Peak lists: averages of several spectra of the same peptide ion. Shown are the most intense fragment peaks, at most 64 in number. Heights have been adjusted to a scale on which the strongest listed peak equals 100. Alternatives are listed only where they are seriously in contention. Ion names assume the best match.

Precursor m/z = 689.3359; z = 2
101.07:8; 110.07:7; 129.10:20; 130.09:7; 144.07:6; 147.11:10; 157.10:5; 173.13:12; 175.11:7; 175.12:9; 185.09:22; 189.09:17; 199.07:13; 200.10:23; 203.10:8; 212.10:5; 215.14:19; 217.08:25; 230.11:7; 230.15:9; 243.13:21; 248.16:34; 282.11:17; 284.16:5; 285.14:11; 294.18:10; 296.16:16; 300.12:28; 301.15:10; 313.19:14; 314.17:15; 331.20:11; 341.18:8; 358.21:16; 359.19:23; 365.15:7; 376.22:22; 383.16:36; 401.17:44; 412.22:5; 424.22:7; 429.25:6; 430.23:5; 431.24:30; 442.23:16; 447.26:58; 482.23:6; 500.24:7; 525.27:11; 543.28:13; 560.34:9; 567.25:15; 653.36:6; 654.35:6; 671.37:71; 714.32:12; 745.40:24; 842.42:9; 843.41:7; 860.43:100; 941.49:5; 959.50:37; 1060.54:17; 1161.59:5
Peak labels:
  860.43 y8+
  401.17 b4-H2O+
  959.50 y9+
  431.24 y3+
  300.12 b3-H2O+
  217.08 b2+
  745.40 y7+
  185.09 TT-H2O internal
  129.10 y1-H2O+
  1060.54 y10+
  189.09 a2+
  199.07 b2-H2O+
  285.14 HF internal
  147.11 y1+
  294.18 y2+
  842.42 y8-H2O+
  203.10 TT internal
  110.07 imm H
  843.41 y8-NH3+
  130.09 y1-NH3+
  500.24 b5-H2O+
  175.11 TT-CO internal
  1161.59 y11+
  941.49 y9-H2O+
Match: DTTTVN(+0.98)GGTVHFK
Confidence in the match: almost certain
Molecular formula: C59H92N16O22
Explained intensity: 44%
Residues the ladder does not order: D1-T2, G7-V10

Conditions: Material from Escherichia coli was analysed. How were the ions fragmented? By HCD.